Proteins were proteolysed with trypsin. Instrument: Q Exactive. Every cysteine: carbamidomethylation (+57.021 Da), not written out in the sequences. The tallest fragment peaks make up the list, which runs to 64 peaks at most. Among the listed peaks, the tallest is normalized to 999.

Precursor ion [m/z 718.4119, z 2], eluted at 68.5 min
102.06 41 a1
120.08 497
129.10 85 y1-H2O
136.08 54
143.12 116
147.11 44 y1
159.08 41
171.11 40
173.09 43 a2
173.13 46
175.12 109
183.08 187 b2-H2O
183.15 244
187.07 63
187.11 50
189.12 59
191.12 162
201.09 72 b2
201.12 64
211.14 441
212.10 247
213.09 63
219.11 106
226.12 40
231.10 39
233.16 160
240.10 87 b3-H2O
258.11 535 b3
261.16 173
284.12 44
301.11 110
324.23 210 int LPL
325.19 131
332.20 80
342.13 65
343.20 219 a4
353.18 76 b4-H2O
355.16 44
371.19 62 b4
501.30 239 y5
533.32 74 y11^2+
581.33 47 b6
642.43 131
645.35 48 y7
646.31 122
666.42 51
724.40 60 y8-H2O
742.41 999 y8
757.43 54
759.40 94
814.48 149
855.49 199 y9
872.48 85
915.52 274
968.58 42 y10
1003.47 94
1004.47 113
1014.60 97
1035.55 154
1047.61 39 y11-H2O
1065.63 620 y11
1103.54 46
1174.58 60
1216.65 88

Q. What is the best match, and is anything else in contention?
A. EAGLPLLPGSPGTVK (99%)

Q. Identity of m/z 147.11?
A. It is y1 at m/z 147.11: the last residue (K), charge 1+.